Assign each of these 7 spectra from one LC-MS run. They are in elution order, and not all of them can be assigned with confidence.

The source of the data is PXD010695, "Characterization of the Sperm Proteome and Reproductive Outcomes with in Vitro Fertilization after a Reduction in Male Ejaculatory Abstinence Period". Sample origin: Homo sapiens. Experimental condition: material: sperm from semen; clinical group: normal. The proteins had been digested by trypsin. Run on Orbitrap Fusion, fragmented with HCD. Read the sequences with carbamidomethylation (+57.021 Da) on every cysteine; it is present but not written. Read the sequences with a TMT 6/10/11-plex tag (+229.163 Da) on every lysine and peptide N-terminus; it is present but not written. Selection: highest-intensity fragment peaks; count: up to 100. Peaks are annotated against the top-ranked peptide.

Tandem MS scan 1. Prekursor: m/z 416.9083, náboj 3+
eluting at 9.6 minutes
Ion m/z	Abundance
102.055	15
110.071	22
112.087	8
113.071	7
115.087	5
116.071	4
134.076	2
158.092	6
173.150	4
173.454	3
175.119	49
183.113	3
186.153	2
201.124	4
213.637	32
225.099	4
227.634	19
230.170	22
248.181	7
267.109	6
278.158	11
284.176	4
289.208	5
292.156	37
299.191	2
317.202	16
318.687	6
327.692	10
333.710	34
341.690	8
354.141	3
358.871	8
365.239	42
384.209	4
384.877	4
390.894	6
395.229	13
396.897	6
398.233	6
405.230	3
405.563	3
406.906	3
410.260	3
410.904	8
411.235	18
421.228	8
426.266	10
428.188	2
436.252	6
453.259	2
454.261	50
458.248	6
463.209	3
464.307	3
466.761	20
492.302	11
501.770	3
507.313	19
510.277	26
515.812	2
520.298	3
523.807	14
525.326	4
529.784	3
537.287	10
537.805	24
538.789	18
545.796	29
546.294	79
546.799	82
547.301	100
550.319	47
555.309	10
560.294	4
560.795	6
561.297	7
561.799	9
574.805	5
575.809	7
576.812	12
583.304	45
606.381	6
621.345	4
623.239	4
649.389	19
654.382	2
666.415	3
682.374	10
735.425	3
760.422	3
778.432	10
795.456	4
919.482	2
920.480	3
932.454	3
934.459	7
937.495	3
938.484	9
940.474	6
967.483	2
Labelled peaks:
m/z 175.119: y1 +R
m/z 682.374: y5
m/z 341.690: y5++
m/z 795.456: y6 +L
m/z 398.233: y6++
m/z 466.761: y7++ +H
m/z 317.202: b1 +S
m/z 454.261: b2 +H
m/z 227.634: b2++
m/z 284.176: b3++ +L
m/z 537.805: b7++
m/z 158.092: y1-NH3
m/z 778.432: y6-NH3
m/z 458.248: y7-NH3++
m/z 436.252: b2-H2O
m/z 289.208: a1
m/z 426.266: a2
m/z 410.904: precursor-H2O+++
m/z 411.235: precursor-NH3+++
m/z 102.055: immonium E
m/z 110.071: immonium H
m/z 112.087: immonium R-NH3
m/z 230.170: tag ion
Best hit: SHLIEHQR 65%

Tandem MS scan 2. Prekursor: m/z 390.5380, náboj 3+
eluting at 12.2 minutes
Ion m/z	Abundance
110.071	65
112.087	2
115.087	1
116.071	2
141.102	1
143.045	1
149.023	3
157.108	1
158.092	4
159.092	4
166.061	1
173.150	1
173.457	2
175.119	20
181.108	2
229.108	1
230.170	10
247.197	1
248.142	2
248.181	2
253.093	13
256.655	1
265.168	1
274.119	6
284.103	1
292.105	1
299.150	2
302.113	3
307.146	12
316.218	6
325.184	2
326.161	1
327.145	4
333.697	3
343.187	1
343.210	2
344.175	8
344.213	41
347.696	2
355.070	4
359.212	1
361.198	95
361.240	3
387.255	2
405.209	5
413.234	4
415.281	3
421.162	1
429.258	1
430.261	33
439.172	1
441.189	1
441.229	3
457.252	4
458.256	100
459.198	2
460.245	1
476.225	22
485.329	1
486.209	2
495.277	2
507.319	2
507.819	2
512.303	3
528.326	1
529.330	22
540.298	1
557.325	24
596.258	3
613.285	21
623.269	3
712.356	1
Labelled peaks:
m/z 175.119: y1 +R
m/z 361.198: y2 +W
m/z 476.225: y3 +D
m/z 613.285: y4 +H
m/z 307.146: y4++
m/z 712.356: y5 +V
m/z 344.213: b1 +N
m/z 458.256: b2 +N
m/z 557.325: b3 +V
m/z 347.696: b4++ +H
m/z 405.209: b5++ +D
m/z 157.108: y1-H2O
m/z 158.092: y1-NH3
m/z 343.187: y2-H2O
m/z 344.175: y2-NH3
m/z 459.198: y3-NH3
m/z 596.258: y4-NH3
m/z 441.229: b2-NH3
m/z 540.298: b3-NH3
m/z 316.218: a1
m/z 430.261: a2
m/z 529.330: a3
m/z 253.093: int(HD)
m/z 274.119: int(DW-CO)
m/z 302.113: int(DW)
m/z 439.172: int(HDW)
m/z 110.071: immonium H
m/z 112.087: immonium R-NH3
m/z 159.092: immonium W
m/z 230.170: tag ion
Best hit: NNVHDWR 99%
Mass error: -1.6 ppm
Matched intensity: 87%
Bond coverage: 6 of 6
Source protein: Acrosin (ACR, P10323)

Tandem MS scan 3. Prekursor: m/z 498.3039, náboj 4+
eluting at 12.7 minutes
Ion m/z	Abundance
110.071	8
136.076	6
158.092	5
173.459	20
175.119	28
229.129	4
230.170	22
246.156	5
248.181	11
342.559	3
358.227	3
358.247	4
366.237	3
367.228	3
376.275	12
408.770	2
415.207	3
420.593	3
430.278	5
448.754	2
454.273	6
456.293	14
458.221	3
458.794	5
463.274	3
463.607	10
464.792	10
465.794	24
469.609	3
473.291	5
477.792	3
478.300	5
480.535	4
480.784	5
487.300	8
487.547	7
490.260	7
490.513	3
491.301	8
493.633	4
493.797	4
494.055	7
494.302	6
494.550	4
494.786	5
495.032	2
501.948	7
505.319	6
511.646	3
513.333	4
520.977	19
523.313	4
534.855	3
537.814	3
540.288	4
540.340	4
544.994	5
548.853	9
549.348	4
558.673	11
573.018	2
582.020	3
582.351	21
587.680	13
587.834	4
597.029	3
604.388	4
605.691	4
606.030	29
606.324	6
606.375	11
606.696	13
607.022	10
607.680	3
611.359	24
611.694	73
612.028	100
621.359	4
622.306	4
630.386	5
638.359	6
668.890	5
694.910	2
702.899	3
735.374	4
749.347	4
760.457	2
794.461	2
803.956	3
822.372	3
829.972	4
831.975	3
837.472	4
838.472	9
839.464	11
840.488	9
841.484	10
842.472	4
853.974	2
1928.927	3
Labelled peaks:
m/z 175.119: y1 +R
m/z 246.156: y2 +A
m/z 430.278: y4 +IA
m/z 458.794: y6++ +KE
m/z 523.313: y7++ +E
m/z 587.834: y8++ +E
m/z 638.359: y9++ +T
m/z 544.994: y10+++ +K
m/z 358.227: b1 +Q
m/z 358.247: b2++ +K
m/z 408.770: b3++ +T
m/z 473.291: b4++ +E
m/z 537.814: b5++ +E
m/z 520.977: b7+++ +KE
m/z 558.673: b8+++ +I
m/z 582.351: b9+++ +A
m/z 606.030: b10+++ +A
m/z 158.092: y1-NH3
m/z 229.129: y2-NH3
m/z 493.797: precursor-H2O++++
m/z 230.170: tag ion
Best hit: QKTEEKEIAAR 99%
Mass error: +1.9 ppm
Matched intensity: 23%
Bond coverage: 9 of 10
Source protein: Transducin-like enhancer protein 4 (TLE4, Q04727)

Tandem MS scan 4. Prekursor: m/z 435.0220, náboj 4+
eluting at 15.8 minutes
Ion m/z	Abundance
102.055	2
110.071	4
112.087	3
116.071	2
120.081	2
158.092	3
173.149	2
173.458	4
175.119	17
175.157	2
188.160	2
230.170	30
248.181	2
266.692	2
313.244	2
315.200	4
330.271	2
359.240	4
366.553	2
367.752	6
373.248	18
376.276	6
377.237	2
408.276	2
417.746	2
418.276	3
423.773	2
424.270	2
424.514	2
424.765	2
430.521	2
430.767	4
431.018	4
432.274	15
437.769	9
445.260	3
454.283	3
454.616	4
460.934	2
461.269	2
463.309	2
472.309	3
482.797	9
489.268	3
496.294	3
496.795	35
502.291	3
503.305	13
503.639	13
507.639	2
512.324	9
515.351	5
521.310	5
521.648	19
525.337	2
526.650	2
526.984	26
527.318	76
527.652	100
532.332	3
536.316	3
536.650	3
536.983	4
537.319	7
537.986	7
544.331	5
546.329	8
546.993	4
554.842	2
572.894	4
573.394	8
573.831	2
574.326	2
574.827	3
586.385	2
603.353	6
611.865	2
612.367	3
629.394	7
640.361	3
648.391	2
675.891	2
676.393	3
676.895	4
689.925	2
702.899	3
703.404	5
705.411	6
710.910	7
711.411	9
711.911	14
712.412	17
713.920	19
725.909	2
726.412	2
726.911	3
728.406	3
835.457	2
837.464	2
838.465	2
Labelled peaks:
m/z 175.119: y1 +R
m/z 266.692: y2++ +K
m/z 373.248: y4++ +VN
m/z 437.769: y5++ +E
m/z 502.291: y6++ +E
m/z 454.283: y7+++ +K
m/z 377.237: b1 +F
m/z 367.752: b2++ +K
m/z 432.274: b3++ +E
m/z 496.795: b4++ +E
m/z 546.329: b5++ +V
m/z 603.353: b6++ +N
m/z 158.092: y1-NH3
m/z 515.351: y2-NH3
m/z 629.394: y3-NH3
m/z 315.200: y3-NH3++
m/z 359.240: b2-NH3++
m/z 537.319: b5-H2O++
m/z 430.521: precursor-H2O++++
m/z 430.767: precursor-NH3++++
m/z 102.055: immonium E
m/z 112.087: immonium R-NH3
m/z 120.081: immonium F
m/z 230.170: tag ion
m/z 431.018: precursor-NH3++++ isotope
m/z 454.616: y7+++ isotope
Best hit: FKEEVNKR 99%
Mass error: +2.0 ppm
Matched intensity: 29%
Bond coverage: 7 of 7
Source protein: EF-hand calcium-binding domain-containing protein 10 (EFCAB10, A6NFE3)

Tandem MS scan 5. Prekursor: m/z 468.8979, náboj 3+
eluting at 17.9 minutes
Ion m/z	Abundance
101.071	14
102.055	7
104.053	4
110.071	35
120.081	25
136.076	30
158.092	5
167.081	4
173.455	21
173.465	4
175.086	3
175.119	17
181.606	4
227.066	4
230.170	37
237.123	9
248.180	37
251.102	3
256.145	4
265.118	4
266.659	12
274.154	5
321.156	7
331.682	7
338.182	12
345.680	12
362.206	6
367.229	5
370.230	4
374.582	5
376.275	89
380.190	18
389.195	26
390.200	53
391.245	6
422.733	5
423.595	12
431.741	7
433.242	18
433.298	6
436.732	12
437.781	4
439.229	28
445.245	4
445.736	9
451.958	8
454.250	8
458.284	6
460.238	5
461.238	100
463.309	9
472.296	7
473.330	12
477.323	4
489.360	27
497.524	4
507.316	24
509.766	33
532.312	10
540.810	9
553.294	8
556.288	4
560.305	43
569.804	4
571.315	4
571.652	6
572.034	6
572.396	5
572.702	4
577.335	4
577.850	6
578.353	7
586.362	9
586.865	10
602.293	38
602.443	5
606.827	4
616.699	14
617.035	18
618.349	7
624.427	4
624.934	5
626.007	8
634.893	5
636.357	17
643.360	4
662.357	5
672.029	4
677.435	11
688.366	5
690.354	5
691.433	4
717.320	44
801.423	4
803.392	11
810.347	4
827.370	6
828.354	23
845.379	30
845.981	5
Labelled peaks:
m/z 175.119: y1 +R
m/z 338.182: y2 +Y
m/z 439.229: y3 +T
m/z 602.293: y4 +Y
m/z 717.320: y5 +D
m/z 845.379: y6 +Q
m/z 390.200: b1 +C
m/z 461.238: b2 +A
m/z 560.305: b3 +V
m/z 688.366: b4 +Q
m/z 803.392: b5 +D
m/z 158.092: y1-NH3
m/z 321.156: y2-NH3
m/z 827.370: y6-H2O
m/z 828.354: y6-NH3
m/z 362.206: a1
m/z 433.242: a2
m/z 532.312: a3
m/z 101.071: immonium Q
m/z 136.076: immonium Y
m/z 230.170: tag ion
Best hit: CAVQDYTYR 99%
Mass error: +0.9 ppm
Matched intensity: 40%
Bond coverage: 8 of 8
Source protein: Sperm microtubule inner protein 6 (SPMIP6, Q8NCR6)

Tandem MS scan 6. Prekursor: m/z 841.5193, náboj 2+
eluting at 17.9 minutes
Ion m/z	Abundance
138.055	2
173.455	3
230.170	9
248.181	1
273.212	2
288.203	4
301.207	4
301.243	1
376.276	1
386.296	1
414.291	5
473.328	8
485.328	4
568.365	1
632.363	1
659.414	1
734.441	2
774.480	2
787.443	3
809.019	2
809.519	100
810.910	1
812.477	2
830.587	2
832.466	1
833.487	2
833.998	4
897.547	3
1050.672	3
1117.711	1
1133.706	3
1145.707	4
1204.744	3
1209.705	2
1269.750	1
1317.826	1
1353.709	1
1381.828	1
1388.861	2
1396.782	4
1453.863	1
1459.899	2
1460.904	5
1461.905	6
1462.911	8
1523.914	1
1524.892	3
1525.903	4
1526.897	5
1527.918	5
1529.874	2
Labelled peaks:
m/z 376.276: y1 +K
m/z 473.328: y2 +P
m/z 830.587: y3 +K
m/z 1050.672: y5 +GY
m/z 1381.828: y8 +LAM(+15.99)
m/z 301.207: b1 +A
m/z 414.291: b2 +L
m/z 485.328: b3 +A
m/z 632.363: b4 +M(+15.99)
m/z 1209.705: b7 +GYK
m/z 1133.706: y6-CH4SO
m/z 1204.744: y7-CH4SO
m/z 1317.826: y8-CH4SO
m/z 568.365: b4-CH4SO
m/z 1145.707: b7-CH4SO
m/z 273.212: a1
m/z 386.296: a2
m/z 809.519: precursor-CH4SO++
m/z 230.170: tag ion
Best hit: ALAM(+15.99)GYKPK 90%
Mass error: +2.1 ppm
Matched intensity: 65%
Bond coverage: 7 of 8
Source protein: Trifunctional enzyme subunit beta, mitochondrial (HADHB, P55084)

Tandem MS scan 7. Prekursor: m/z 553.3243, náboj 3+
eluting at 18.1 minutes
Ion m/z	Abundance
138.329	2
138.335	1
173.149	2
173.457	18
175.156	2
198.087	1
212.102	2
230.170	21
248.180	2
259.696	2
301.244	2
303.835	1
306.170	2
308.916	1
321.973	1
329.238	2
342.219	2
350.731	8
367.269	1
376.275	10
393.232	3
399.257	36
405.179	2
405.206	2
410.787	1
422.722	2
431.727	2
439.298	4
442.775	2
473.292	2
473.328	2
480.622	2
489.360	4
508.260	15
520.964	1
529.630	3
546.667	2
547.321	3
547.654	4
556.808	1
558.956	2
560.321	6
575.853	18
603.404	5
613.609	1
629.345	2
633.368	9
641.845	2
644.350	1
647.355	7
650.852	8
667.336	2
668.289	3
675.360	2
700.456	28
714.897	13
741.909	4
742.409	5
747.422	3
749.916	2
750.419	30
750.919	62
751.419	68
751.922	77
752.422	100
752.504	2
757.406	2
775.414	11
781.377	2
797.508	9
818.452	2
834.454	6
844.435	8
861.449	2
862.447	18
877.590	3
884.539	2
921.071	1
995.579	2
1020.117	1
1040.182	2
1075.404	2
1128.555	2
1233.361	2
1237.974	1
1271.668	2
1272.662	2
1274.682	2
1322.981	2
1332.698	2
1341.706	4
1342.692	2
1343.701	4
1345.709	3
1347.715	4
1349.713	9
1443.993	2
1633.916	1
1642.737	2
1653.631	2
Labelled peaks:
m/z 376.275: y1 +K
m/z 367.269: y2++ +K
m/z 410.787: y3++ +S
m/z 877.590: y4 +G
m/z 439.298: y4++
m/z 575.853: y6++ +CL
m/z 633.368: y7++ +D
m/z 393.232: b1 +Y
m/z 508.260: b2 +D
m/z 668.289: b3 +C
m/z 781.377: b4 +L
m/z 641.845: b7++ +GSK
m/z 547.321: precursor-H2O+++
m/z 547.654: precursor-NH3+++
m/z 230.170: tag ion
Best hit: YDCLGSKK 90%
Mass error: +2.0 ppm
Matched intensity: 13%
Bond coverage: 7 of 7
Source protein: Outer dense fiber protein 1 (ODF1, Q14990)
Probable second peptide in the scan: VSGSSQSPPNLK, 3+, precursor 553.66. Ions: b3 473.292, y2 489.360, b4 560.321, y3 603.404, b5 647.355, y4 700.456, b6 775.414, y5 797.508, b7 862.447, y6 884.539